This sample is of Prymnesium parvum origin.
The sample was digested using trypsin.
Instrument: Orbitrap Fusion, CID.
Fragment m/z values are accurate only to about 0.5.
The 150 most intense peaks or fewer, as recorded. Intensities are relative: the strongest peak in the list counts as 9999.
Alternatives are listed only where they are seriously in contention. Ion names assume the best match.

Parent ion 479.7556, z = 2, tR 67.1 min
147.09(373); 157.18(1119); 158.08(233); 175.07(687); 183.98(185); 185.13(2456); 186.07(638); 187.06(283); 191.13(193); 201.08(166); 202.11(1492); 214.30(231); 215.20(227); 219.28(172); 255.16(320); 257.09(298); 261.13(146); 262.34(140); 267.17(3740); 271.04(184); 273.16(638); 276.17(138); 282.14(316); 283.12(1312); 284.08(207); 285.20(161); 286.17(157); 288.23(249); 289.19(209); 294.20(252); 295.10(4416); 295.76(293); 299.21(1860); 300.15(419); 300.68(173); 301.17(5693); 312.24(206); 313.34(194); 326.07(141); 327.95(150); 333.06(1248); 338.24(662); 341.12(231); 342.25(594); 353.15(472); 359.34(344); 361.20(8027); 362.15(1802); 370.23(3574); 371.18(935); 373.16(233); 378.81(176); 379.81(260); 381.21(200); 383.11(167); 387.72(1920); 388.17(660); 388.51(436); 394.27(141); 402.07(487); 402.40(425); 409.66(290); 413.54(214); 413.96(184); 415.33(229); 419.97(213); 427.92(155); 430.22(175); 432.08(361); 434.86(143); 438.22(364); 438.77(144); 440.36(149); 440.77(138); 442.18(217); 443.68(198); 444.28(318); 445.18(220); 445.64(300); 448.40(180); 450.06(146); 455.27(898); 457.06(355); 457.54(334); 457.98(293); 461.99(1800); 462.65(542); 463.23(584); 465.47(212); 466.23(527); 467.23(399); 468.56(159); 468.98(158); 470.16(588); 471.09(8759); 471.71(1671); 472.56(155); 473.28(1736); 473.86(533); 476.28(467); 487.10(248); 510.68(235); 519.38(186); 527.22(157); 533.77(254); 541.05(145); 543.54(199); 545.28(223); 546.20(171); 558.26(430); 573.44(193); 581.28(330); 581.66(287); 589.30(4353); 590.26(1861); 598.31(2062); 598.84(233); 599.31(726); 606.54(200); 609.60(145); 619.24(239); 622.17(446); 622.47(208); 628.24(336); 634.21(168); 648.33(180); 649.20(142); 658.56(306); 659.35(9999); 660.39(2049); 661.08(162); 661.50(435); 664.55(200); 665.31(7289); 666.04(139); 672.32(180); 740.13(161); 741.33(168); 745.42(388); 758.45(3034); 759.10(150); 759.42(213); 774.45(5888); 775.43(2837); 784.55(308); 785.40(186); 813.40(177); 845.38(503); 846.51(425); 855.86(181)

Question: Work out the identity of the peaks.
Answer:
157.18  a2
175.07  y1
185.13  b2
282.14  b3-NH3
295.10  y4 2+
299.21  b3
353.15  b4-NH3
361.20  y2
362.15  y2 isotope
370.23  b4
371.18  b4 isotope
387.72  y6 2+
455.27  a5
466.23  b5-NH3
471.09  precursor-H2O 2+
471.71  precursor-NH3 2+
476.28  y3
581.28  b6-NH3
589.30  y4
590.26  y4 isotope
598.31  b6
660.39  y5
774.45  y6
775.43  y6 isotope
845.38  y7

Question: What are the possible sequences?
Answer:
* LANAIDWR (near certain)

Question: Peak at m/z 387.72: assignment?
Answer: The annotation at m/z 387.72 is y6 2+, which stands for the last 6 residues (NAIDWR), charge 2+.

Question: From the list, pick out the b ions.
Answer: b2, b3, b4 and b6.